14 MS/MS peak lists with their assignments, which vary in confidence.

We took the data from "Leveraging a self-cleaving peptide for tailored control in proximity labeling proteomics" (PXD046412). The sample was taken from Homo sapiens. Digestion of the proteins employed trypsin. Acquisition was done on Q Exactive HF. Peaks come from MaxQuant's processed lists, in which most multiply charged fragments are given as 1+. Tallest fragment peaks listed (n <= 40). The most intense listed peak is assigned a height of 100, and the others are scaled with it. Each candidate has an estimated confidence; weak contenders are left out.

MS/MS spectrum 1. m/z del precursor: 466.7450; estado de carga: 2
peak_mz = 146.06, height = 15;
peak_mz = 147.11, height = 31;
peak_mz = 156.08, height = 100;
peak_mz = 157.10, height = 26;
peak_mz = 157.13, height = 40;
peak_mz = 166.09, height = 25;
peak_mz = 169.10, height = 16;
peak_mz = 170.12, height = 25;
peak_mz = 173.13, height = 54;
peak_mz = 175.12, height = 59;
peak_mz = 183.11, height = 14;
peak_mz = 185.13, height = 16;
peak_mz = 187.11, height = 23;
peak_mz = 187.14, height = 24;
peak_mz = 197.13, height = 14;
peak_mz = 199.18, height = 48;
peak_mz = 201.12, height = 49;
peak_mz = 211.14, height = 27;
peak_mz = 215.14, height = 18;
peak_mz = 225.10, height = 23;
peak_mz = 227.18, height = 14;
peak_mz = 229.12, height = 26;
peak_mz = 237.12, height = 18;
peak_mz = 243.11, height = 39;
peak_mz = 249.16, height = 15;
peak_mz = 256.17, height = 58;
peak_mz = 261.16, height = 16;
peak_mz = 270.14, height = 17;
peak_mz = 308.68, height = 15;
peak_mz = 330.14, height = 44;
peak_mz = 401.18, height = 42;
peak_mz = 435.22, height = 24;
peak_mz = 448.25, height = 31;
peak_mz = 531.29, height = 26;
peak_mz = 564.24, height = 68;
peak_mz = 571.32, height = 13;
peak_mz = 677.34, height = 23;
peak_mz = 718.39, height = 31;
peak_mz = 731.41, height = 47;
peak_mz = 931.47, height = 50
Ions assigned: 156.08 y(1); 243.11 y(2); 330.14 y(3); 401.18 y(4); 564.24 y(5); 256.17 b(3); 225.10 y(2)-H2O; 435.22 internal LYAS
ID: AALLYASSH - almost certain, 99%
Modifications: none; Protein match: G patch domain-containing protein 1 (GPATCH1, Q9BRR8); Specificity: one end was not made by the enzyme

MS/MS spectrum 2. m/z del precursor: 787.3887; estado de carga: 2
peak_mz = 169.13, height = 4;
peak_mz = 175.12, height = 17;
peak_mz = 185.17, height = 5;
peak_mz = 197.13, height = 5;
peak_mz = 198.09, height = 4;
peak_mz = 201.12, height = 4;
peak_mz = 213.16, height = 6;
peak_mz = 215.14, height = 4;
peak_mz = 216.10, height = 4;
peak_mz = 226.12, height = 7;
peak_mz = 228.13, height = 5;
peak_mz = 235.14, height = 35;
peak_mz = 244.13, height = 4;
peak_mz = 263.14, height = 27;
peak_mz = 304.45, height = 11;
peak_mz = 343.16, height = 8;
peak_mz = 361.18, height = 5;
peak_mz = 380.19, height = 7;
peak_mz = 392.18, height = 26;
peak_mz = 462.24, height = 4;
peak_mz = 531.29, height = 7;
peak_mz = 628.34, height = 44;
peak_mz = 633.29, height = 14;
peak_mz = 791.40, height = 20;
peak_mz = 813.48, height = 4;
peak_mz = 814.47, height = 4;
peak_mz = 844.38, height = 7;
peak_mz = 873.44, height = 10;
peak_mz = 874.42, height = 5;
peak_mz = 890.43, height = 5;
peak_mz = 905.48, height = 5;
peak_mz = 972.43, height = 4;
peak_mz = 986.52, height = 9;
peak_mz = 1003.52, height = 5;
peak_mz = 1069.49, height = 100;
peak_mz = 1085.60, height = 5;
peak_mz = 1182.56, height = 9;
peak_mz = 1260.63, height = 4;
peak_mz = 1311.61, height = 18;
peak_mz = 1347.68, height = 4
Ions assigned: 175.12 y(1); 844.38 y(6); 1069.49 y(8); 1182.56 y(9); 1311.61 y(10); 263.14 b(2); 392.18 b(3); 235.14 a(2); 226.12 internal PQ
ID: YVELPQYEETFR - highly likely, 90%
Modifications: none; Protein match: Stromal interaction molecule 1 (STIM1, Q13586); Specificity: one end was not made by the enzyme

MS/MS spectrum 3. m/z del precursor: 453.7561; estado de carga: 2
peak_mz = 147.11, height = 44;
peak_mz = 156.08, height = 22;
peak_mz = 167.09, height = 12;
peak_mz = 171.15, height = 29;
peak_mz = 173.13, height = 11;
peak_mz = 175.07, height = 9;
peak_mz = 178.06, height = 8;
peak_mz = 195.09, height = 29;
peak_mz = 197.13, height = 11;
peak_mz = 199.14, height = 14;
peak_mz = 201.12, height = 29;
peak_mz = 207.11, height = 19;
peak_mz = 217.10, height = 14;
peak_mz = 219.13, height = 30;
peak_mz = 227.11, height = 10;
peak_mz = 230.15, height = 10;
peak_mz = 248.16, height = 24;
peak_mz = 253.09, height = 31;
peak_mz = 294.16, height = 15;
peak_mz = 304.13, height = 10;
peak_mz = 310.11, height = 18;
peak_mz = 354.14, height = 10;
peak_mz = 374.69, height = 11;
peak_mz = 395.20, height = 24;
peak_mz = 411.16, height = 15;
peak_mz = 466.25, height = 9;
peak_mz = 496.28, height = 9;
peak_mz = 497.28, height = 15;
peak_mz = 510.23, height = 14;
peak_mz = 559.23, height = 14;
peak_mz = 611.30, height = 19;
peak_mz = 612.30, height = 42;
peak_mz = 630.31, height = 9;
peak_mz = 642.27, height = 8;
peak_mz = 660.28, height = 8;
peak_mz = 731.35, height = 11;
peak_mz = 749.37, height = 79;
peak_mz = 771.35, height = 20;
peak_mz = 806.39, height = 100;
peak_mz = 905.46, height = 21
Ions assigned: 156.08 y(1); 227.11 y(2); 395.20 y(4); 199.14 b(2); 171.15 a(2)
ID: VVEIAPAAH - highly likely, 85%
Modifications: none; Protein match: Pyruvate carboxylase, mitochondrial (PC, P11498); Specificity: one end was not made by the enzyme

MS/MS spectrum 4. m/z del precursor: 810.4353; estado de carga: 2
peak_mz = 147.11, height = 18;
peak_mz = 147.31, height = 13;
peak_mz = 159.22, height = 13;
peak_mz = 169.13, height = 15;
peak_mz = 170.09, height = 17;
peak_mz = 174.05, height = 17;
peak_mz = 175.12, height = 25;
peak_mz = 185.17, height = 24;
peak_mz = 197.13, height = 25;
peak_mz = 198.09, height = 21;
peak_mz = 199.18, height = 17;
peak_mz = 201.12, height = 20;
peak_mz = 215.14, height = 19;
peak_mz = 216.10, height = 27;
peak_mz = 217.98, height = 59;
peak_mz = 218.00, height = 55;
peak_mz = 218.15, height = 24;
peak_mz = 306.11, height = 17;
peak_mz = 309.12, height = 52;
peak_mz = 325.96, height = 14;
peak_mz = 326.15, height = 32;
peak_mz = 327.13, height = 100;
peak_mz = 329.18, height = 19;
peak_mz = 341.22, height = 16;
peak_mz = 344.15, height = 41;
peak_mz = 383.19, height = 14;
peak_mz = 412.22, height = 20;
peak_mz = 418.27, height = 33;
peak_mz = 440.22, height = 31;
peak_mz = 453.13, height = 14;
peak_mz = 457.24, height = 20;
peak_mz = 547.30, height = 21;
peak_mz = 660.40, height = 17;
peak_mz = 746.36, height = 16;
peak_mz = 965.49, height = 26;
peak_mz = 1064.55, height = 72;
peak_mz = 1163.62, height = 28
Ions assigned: 147.11 y(1); 218.15 y(2); 418.27 y(4); 547.30 y(5); 660.40 y(6); 965.49 y(8); 1064.55 y(9); 1163.62 y(10); 216.10 b(2); 344.15 b(3); 457.24 b(4); 201.12 y(2)-NH3; 198.09 b(2)-H2O; 326.15 b(3)-H2O; 327.13 b(3)-NH3; 440.22 b(4)-NH3; 306.11 internal DW[+3.9949]; 329.18 internal SQL; 341.22 internal QLV
ID: QSQLVVDW[+3.9949]LESIAK - highly likely, 90%
Modifications: oxidation to kynurenine on W8; Protein match: Nuclear pore complex protein Nup107 (NUP107, P57740)

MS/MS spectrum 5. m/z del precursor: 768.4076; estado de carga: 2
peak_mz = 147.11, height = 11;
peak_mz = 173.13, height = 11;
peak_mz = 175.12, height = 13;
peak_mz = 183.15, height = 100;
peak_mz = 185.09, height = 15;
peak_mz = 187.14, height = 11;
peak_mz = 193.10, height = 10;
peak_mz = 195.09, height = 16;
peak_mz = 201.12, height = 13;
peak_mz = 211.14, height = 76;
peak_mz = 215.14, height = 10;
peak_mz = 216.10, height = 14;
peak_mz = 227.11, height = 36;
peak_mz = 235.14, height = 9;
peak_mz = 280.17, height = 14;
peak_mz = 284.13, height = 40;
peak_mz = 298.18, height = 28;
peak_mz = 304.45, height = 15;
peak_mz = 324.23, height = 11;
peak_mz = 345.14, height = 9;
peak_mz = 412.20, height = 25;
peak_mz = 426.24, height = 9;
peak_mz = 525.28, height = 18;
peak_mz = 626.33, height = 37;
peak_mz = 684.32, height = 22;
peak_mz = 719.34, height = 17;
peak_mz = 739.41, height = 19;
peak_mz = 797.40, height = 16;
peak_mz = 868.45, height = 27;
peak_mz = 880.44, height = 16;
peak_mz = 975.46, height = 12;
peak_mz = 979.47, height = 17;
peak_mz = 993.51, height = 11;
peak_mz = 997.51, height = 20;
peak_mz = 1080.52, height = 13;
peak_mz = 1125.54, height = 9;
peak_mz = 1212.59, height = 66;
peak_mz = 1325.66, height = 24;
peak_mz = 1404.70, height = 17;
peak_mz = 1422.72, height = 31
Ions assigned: 227.11 y(2); 284.13 y(3); 412.20 y(4); 525.28 y(5); 626.33 y(6); 739.41 y(7); 868.45 y(8); 997.51 y(9); 1125.54 y(10); 1212.59 y(11); 1325.66 y(12); 1422.72 y(13); 211.14 b(2); 324.23 b(3); 797.40 b(7); 979.47 y(9)-H2O; 1404.70 y(13)-H2O; 993.51 b(9)-H2O; 183.15 a(2); 173.13 internal LS-CO; 187.14 internal IT-CO; 195.09 internal GH; 201.12 internal LS; 215.14 internal IT; 216.10 internal SQ; 280.17 internal PLS-H2O; 298.18 internal PLS; 345.14 internal SQE; 426.24 internal PLSQ; 684.32 internal PLSQEE
ID: IPLSQEEITLQGHA - almost certain, 99%
Modifications: none; Protein match: Methylcrotonoyl-CoA carboxylase subunit alpha, mitochondrial (MCCC1, Q96RQ3); Specificity: one end was not made by the enzyme

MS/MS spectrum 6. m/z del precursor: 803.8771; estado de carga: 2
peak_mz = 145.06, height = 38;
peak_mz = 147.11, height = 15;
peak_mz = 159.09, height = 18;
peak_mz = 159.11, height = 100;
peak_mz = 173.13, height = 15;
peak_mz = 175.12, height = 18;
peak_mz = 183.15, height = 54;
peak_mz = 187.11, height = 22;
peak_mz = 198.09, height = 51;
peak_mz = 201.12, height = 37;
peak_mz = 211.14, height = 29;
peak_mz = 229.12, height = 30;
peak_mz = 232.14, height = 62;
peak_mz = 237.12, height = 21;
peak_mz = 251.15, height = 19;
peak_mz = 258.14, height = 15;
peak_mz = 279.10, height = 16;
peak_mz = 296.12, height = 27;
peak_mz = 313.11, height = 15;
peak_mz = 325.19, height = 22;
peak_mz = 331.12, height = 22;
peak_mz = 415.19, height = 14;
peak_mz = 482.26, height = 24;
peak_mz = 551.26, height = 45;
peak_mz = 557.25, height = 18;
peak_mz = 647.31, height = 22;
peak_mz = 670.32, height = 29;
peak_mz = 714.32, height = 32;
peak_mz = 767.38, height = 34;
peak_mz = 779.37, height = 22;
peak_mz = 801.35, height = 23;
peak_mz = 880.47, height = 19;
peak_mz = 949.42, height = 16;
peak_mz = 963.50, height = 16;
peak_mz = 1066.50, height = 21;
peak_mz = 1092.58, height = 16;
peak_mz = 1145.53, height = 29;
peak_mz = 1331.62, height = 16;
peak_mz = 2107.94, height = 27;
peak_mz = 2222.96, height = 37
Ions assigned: 296.12 y(2); 647.31 y(5); 1066.50 y(9); 145.06 b(2); 331.12 b(4); 279.10 y(2)-NH3; 198.09 b(3)-H2O; 313.11 b(4)-H2O
ID: GSADPLNSAFHLTYN - highly likely, 90%
Modifications: none; Protein match: Exosome RNA helicase MTR4 (MTREX, P42285); Specificity: one end was not made by the enzyme

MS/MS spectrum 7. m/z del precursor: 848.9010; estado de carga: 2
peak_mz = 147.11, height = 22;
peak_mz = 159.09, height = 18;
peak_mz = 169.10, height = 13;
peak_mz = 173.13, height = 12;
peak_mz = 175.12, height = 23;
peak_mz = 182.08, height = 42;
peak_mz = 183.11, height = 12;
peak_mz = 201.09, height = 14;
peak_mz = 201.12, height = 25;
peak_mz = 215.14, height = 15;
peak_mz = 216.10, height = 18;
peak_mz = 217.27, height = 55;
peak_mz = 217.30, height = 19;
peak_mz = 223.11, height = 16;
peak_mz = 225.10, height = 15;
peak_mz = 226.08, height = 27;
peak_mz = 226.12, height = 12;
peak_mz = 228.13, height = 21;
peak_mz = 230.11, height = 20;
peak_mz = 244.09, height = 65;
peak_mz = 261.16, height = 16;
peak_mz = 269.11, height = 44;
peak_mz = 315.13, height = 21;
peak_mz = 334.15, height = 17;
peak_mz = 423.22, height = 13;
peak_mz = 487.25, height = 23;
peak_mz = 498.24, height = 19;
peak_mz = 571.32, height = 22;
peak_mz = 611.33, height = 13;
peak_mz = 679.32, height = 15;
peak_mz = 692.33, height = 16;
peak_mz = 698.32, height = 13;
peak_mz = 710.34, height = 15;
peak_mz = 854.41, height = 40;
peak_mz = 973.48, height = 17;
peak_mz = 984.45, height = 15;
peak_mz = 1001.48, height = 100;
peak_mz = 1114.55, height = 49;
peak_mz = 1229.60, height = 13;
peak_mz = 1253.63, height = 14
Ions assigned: 182.08 y(1); 269.11 y(2); 498.24 b(5); 611.33 b(6); 854.41 b(8); 1001.48 b(9); 1114.55 b(10); 984.45 b(9)-NH3; 973.48 a(9); 315.13 internal NEA
ID: GVFHGIENFINEASY - almost certain, 99%
Modifications: none; Specificity: one end was not made by the enzyme

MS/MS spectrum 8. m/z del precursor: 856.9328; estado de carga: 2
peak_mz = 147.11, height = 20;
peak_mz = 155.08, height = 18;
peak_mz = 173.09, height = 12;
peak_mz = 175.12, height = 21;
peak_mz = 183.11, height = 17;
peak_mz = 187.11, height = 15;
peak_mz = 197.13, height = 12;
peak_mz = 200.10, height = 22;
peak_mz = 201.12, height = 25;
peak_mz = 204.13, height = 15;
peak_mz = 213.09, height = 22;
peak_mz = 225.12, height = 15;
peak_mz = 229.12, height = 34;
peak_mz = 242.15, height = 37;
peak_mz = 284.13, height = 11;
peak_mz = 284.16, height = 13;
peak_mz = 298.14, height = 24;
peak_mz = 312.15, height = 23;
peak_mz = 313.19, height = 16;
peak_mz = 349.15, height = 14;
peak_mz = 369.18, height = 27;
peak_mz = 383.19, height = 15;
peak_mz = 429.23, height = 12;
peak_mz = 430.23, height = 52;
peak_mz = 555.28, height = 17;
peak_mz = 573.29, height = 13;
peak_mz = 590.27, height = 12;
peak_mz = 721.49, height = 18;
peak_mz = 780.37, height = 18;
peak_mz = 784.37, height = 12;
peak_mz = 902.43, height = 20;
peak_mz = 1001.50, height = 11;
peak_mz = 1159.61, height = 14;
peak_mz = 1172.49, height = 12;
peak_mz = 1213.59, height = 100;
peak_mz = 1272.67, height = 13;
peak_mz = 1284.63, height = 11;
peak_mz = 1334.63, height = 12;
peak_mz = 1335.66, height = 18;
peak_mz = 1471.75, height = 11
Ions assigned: 147.11 y(1); 204.13 y(2); 430.23 y(4); 573.29 y(5); 1213.59 y(11); 1284.63 y(12); 229.12 b(2); 429.23 b(4); 187.11 y(2)-NH3; 555.28 y(5)-H2O; 201.12 a(2); 155.08 internal TA-H2O; 173.09 internal TA; 213.09 internal PD; 284.13 internal APD; 312.15 internal PDV
ID: IDVTAPDVSIEE[+14.0157]PEGK - highly likely, 90%
Modifications: methylation on E12; Protein match: Neuroblast differentiation-associated protein AHNAK (AHNAK, Q09666)

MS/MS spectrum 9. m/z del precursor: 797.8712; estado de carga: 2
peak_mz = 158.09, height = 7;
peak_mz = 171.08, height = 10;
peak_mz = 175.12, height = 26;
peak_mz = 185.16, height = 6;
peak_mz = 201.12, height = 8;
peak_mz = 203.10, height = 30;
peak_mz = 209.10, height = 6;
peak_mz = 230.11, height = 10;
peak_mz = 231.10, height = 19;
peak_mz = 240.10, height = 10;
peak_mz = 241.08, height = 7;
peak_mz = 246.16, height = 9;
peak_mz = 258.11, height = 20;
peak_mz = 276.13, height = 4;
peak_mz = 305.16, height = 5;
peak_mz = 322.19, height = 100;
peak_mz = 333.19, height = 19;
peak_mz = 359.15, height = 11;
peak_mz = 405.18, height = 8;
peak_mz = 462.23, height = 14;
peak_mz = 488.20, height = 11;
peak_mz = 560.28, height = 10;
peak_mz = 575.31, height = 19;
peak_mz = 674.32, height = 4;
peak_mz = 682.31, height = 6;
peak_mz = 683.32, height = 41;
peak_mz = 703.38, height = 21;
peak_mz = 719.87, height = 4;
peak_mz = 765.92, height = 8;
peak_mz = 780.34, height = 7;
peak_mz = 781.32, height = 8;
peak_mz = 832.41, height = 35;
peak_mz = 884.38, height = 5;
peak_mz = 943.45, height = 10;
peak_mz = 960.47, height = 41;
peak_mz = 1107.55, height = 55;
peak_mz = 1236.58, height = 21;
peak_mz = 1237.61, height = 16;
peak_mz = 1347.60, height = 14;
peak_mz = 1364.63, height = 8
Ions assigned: 175.12 y(1); 246.16 y(2); 333.19 y(3); 462.23 y(4); 575.31 y(5); 703.38 y(6); 832.41 y(7); 960.47 y(8); 1107.55 y(9); 1236.58 y(10); 1364.63 y(11); 231.10 b(2); 359.15 b(3); 488.20 b(4); 158.09 y(1)-NH3; 943.45 y(8)-NH3; 1347.60 y(11)-NH3; 203.10 a(2); 230.11 internal QE-CO; 240.10 internal QE-H2O; 258.11 internal QE; 276.13 internal FQ; 405.18 internal QEF
ID: SE[+14.0157]QEFQEQLESAR - highly likely, 90%
Modifications: methylation on E2; Protein match: Methylcrotonoyl-CoA carboxylase subunit alpha, mitochondrial (MCCC1, Q96RQ3)

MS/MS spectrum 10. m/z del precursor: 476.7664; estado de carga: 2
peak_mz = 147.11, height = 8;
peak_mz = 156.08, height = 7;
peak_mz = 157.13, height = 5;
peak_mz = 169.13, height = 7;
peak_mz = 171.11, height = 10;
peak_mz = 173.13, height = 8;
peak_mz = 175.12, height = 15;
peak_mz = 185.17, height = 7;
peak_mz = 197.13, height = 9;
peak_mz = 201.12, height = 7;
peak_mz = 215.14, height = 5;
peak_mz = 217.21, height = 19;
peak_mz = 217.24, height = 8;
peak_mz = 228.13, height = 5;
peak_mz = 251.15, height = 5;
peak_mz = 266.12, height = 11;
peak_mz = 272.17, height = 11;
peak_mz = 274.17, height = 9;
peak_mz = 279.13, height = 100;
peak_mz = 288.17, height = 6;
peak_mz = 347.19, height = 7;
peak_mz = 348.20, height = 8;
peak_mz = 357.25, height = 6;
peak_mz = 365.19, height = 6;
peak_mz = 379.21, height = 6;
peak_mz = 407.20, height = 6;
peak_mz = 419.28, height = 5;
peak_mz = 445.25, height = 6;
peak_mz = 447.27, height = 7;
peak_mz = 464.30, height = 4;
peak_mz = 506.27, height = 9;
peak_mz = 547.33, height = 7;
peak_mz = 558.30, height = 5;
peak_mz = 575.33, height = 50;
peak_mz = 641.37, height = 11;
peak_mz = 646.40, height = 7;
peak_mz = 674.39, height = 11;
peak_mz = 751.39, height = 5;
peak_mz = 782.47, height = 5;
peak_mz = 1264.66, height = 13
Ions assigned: 279.13 y(2); 506.27 y(4); 197.13 b(2); 447.27 b(4); 575.33 b(5); 288.17 b(5)^2; 674.39 b(6); 558.30 b(5)-NH3; 169.13 a(2); 419.28 a(4); 547.33 a(5); 646.40 a(6); 228.13 internal QV; 251.15 internal LH; 266.12 internal HQ; 348.20 internal PLH; 365.19 internal HQV; 379.21 internal LHQ
ID: VPLHQVPY - highly likely, 85%
Modifications: none; Protein match: Nucleolar protein 6 (NOL6, Q9H6R4); Specificity: one end was not made by the enzyme

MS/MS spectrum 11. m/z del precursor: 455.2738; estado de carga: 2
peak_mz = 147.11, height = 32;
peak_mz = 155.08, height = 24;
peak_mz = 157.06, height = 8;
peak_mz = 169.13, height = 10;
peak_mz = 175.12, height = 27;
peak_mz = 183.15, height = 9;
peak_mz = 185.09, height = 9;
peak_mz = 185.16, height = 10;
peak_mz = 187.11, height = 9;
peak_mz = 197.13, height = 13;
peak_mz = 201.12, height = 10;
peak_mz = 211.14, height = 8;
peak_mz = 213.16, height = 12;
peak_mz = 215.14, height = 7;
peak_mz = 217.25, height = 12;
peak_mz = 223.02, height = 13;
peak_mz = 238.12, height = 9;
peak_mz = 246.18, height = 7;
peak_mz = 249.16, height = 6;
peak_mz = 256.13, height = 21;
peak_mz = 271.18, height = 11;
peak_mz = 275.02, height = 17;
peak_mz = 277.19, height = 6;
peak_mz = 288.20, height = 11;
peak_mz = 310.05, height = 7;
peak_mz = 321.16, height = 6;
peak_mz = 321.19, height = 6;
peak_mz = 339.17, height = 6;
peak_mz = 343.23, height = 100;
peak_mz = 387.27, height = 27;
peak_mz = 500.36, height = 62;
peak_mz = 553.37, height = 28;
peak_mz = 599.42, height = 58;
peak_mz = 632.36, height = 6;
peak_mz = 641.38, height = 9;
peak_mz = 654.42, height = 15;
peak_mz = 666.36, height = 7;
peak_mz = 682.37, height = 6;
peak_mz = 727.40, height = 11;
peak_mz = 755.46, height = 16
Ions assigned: 147.11 y(1); 246.18 y(2); 343.23 y(3); 553.37 y(5); 277.19 y(5)^2; 654.42 y(6); 755.46 y(7); 155.08 b(2); 256.13 b(3); 238.12 b(3)-H2O; 339.17 b(4)-H2O
ID: GPTTPIPVK - almost certain, 99%
Modifications: none; Protein match: Pyruvate carboxylase, mitochondrial (PC, P11498); Specificity: one end was not made by the enzyme

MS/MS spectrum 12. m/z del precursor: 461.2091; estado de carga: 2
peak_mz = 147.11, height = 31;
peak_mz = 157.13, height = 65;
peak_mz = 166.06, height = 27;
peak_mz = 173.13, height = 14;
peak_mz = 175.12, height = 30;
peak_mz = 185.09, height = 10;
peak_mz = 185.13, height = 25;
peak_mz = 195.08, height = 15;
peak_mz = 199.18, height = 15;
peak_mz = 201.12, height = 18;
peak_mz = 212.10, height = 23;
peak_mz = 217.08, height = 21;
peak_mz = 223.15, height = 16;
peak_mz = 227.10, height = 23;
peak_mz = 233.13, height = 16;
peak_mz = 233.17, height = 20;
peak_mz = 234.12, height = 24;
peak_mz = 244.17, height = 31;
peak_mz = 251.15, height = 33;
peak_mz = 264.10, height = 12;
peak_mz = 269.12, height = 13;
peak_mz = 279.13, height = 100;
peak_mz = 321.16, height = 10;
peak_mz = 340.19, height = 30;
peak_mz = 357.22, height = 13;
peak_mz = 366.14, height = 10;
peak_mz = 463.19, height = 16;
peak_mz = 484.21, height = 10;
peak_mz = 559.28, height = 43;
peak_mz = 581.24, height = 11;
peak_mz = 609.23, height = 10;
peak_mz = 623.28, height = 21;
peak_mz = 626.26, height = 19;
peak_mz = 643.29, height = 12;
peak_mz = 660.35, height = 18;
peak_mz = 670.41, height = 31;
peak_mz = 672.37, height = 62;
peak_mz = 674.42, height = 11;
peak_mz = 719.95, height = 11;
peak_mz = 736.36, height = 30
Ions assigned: 279.13 y(2); 212.10 b(2); 643.29 b(6); 195.08 b(2)-NH3; 366.14 b(4)-NH3; 463.19 b(5)-NH3; 626.26 b(6)-NH3; 269.12 internal PNG
ID: NPNGPYPY - less likely, 30%

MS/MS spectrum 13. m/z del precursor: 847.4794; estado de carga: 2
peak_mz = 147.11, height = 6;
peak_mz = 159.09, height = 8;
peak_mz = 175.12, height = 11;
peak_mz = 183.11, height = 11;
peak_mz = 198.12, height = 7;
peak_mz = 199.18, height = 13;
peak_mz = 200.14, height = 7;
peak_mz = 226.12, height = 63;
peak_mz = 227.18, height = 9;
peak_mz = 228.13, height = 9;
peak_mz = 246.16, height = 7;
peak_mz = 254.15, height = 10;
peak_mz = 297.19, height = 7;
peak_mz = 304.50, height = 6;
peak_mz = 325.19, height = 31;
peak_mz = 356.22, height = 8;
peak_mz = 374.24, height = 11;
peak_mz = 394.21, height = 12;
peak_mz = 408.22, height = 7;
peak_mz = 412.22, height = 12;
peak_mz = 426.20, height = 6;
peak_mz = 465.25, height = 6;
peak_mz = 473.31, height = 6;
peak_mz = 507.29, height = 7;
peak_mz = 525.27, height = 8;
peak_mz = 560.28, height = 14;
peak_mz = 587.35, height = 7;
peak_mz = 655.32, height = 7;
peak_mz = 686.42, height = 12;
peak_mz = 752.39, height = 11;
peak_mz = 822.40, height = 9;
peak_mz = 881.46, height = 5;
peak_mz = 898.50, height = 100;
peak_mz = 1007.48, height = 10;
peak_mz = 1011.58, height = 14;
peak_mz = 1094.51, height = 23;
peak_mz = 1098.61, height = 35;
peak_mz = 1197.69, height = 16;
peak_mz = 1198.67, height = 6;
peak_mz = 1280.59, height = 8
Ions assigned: 147.11 y(1); 374.24 y(3); 473.31 y(4); 587.35 y(5); 686.42 y(6); 898.50 y(8); 1011.58 y(9); 1098.61 y(10); 1197.69 y(11); 881.46 y(8)-NH3; 183.11 b(2)-H2O; 254.15 b(3)-H2O; 198.12 internal PQ-CO; 200.14 internal QV-CO; 226.12 internal PQ; 228.13 internal QV; 325.19 internal PQV; 412.22 internal PQVS; 426.20 internal PDVN
ID: ISAPQVSIPDVNVNLK - almost certain, 99%
Modifications: none; Protein match: Neuroblast differentiation-associated protein AHNAK (AHNAK, Q09666); Specificity: one end was not made by the enzyme

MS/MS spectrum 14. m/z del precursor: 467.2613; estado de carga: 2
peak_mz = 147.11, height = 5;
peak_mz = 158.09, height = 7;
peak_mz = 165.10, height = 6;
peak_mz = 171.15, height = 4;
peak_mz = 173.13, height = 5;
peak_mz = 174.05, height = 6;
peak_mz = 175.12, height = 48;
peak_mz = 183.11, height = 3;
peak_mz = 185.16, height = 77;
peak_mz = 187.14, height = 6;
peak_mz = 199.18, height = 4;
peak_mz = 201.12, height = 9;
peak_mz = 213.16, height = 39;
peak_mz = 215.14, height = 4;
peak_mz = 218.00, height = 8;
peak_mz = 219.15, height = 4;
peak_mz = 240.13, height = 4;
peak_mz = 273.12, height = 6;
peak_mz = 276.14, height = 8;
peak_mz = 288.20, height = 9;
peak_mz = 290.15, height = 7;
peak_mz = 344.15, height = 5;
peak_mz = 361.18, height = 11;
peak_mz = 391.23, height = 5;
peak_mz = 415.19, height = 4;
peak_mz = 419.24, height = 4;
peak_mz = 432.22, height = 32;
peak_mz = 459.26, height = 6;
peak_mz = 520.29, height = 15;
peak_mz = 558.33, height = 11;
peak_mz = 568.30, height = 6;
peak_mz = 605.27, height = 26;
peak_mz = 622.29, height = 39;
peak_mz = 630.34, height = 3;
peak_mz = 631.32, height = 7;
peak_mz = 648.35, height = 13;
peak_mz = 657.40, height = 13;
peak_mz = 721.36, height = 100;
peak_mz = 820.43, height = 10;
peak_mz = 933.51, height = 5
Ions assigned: 175.12 y(1); 290.15 y(2); 361.18 y(3); 432.22 y(4); 622.29 y(5); 721.36 y(6); 820.43 y(7); 213.16 b(2); 158.09 y(1)-NH3; 273.12 y(2)-NH3; 344.15 y(3)-NH3; 415.19 y(4)-NH3; 605.27 y(5)-NH3; 185.16 a(2); 933.51 parent
ID: LVVW[+3.9949]AADR - highly likely, 90%
Modifications: oxidation to kynurenine on W4; Protein match: Methylcrotonoyl-CoA carboxylase subunit alpha, mitochondrial (MCCC1, Q96RQ3)